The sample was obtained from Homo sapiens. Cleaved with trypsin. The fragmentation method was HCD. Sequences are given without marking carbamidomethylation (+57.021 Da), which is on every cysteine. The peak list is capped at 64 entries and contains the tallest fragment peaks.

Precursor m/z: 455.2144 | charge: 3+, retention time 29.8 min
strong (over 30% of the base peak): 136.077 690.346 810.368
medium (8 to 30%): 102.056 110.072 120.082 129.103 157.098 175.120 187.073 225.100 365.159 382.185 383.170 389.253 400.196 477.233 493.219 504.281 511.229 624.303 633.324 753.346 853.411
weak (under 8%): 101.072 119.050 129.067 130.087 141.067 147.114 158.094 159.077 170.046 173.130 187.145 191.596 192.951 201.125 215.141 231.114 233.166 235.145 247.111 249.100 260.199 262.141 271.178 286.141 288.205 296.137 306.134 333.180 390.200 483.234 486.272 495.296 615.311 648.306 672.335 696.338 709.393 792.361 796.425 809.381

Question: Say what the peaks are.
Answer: 175.120 y1 +R, 288.205 y2 +I, 389.253 y3 +T, 504.281 y4 +D, 633.324 y5 +Q(deam), 690.346 y6 +G, 853.411 y7 +Y, 225.100 b2 +HS, 296.137 b3 +A, 383.170 b4 +S, 511.229 b5 +Q, 158.094 y1-NH3, 271.178 y2-NH3, 486.272 y4-H2O, 615.311 y5-H2O, 672.335 y6-H2O, 365.159 b4-H2O, 493.219 b5-H2O, 247.111 b5-H2O++, 483.234 a5, 141.067 internal SA-H2O, 159.077 internal SA, 187.073 internal GQ(deam), 187.145 internal TI-CO, 215.141 internal TI, 101.072 immonium Q, 110.072 immonium H, 136.077 immonium Y

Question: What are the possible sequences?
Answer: {"HSASQYGQ(deam)DTIR": "firm"}

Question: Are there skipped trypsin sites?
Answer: None.